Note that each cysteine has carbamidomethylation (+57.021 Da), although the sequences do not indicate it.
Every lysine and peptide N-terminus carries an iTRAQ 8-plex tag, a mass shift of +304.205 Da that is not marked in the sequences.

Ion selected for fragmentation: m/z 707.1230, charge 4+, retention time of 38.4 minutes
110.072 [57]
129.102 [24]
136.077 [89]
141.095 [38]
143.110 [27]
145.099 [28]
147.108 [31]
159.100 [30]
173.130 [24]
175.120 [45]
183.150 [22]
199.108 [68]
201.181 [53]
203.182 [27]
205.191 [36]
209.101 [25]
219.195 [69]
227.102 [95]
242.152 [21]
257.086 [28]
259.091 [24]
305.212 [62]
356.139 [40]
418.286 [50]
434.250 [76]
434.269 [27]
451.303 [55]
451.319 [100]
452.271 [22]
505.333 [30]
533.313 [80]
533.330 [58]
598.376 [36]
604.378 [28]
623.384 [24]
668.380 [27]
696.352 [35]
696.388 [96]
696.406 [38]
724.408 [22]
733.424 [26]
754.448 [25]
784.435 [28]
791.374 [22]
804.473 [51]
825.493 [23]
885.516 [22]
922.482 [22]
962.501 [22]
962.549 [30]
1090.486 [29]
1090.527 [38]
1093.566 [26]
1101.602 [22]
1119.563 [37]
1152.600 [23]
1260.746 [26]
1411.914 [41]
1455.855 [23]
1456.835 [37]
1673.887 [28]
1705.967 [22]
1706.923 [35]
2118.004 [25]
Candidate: EVYPEETPELGAIMHAMATK
ID confidence: 0.99
Other contenders: none close
Modifications: only the fixed ones | Chemical formula: C111[13C]14H201N29[15N]2O38S2 | Calculated mass: 2824.4601 Da | Explained intensity: 32% | Bond coverage: 11 of 19 | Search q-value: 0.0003 | From protein: FAM20 C-terminal domain-containing protein (FAM20B, A0ABI7WA22) | Measured neutral mass: 2824.463 Da | Stretches of unproven order: P4-E5, E6-T7, P8-E9, L10-I13, M17-T19
Annotation:
- y1, 451.319
- y4, 754.448
- y5, 825.493
- y6, 962.549
- y7, 1093.566
- y11(2+), 724.408
- y13, 1673.887
- b1, 434.250
- b2, 533.330
- b3, 696.388
- b5, 922.482
- a2, 505.333
- a3, 668.380
- internal-LGA, 242.152
- imm. H, 110.072
- imm. Y, 136.077
- cleaved tag, 305.212

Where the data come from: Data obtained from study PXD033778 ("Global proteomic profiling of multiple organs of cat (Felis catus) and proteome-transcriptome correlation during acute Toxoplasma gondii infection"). Sample from Felis catus. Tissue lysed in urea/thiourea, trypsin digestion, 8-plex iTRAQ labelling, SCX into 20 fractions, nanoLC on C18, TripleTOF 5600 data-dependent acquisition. Recorded for this sample: time: 7 days post-infection. Cleaved with trypsin. Spectrometer: TripleTOF 5600.